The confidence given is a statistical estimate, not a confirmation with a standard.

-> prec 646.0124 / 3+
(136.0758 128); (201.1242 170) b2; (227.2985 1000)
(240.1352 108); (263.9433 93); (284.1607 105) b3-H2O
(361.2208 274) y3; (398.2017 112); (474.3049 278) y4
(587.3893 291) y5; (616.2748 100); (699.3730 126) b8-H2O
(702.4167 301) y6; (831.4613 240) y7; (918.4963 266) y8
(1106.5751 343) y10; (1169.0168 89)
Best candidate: LSTSIASGISTSEDLLSVR 0.90
Mods: none
Molecular formula: C81H142N22O32
Precursor mass error: -0.4 ppm
Backbone bonds with an ion: 8 of 18
Order not fixed by the main ion series: L1-S2, T3-I9, S10-T11, S17-R19

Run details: The sample was taken from Arabidopsis thaliana. The sample was digested using trypsin. Mass spectrometer: Orbitrap Exploris 480. Fragmentation method: HCD.